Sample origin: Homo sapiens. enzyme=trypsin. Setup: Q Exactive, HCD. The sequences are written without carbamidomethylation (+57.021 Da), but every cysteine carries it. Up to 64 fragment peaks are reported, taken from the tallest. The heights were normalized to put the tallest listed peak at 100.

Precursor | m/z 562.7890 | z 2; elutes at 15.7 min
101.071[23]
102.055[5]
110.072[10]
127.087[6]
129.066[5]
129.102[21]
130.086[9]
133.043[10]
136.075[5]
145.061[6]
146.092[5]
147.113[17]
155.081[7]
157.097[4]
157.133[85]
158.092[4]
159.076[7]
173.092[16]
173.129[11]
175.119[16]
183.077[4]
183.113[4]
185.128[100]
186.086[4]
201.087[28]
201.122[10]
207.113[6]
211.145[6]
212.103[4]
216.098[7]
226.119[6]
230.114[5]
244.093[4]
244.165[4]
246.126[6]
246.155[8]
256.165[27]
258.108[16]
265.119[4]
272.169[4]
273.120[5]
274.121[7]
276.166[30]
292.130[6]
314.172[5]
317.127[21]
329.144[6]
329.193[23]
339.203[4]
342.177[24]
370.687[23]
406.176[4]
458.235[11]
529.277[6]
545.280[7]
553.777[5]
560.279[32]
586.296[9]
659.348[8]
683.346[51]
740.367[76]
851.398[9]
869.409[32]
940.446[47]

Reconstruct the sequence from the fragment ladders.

The precursor appears at m/z 562.7890 with charge 2+; its neutral mass is 1123.563 Da.

y series (read from the C-terminus; start 19.018, water plus a proton):
y1 175.119: +156.101 = R
y2 272.169: +97.050 = P
y3 329.193: +57.024 = G
y4 458.235: +129.042 = E
y5 529.277: +71.042 = A
y6 586.296: +57.019 = G
y7 683.346: +97.050 = P
y8 740.367: +57.021 = G
y9 869.409: +129.042 = E
y10 940.446: +71.037 = A
Step from the last y ion to MH+: 184.12 = maybe A + L/I; order not shown

Reading the b ions from the N-terminus, with a proton (1.007) as the start:
b2 185.128: +184.121 = maybe A + L/I; order not shown
b3 256.165: +71.037 = A

Combined: <184.121>AEGPGAEGPR. These steps give only the mass of each gap.

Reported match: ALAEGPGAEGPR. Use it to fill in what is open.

184.121 = AL (calculated 184.121)
Whole peptide: calculated 1123.562 Da, measured 1123.563.

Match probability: 99%
Peak annotations:
y(1)	175.119
y(2)	272.169
y(3)	329.193
y(4)	458.235
y(5)	529.277
y(6)	586.296
y(7)	683.346
y(7)^2+	342.177
y(8)	740.367
y(8)^2+	370.687
y(9)	869.409
y(10)	940.446
b(2)	185.128
b(3)	256.165
y(1)-17	158.092
y(9)-18	851.398
a(2)	157.133
precursor-18^2+	553.777
internal GA-28	101.071
internal GP-28	127.087
internal GA	129.066
internal GP	155.081
internal AE-28	173.092
internal AE-18	183.077
internal AE	201.087
internal GPG	212.103
internal PGA	226.119
internal AEG	258.108
internal LAE	314.172
imm(E)	102.055